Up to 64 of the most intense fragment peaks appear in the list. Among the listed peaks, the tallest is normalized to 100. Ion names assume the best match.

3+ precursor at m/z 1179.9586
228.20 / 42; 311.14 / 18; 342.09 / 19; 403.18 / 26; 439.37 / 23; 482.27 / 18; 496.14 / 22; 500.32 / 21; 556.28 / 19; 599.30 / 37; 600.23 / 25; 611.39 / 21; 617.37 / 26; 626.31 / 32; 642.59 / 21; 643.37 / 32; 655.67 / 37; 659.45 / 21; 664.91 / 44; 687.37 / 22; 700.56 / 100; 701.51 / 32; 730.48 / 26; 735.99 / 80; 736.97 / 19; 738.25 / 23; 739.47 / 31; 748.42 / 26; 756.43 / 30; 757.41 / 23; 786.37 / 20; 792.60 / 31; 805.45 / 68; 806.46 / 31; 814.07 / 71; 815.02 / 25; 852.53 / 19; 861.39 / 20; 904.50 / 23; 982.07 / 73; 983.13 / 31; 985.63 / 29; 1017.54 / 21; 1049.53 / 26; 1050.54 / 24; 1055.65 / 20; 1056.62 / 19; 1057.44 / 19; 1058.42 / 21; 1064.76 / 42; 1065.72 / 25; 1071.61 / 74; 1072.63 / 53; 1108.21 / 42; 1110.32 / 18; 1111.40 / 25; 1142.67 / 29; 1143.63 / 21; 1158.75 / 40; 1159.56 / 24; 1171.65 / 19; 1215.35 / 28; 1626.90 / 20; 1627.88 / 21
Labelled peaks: 617.37: y5, 730.48: y6, 861.39: y7, 1071.61: y9, 1142.67: y10, 1626.90: y16, 814.07: y16^2, 500.32: b5, 599.30: b6, 1215.35: b12, 700.56: b14^2, 735.99: b15^2, 792.60: b16^2, 482.27: b5-H2O, 1072.63: y9 13C, 1143.63: y10 13C, 1627.88: y16 13C
Top hit: LGTEVVSDQQGTIAALLGASPGASTAAPIMLN[Deamidated]LLEK (0.70) / something else (0.30)
Neutral mass: 3536.854 Da

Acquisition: Peptides were produced with trypsin as the protease. MS/MS on Orbitrap Fusion, fragmentation by HCD. MS2 resolution: low (0.5 m/z tolerance).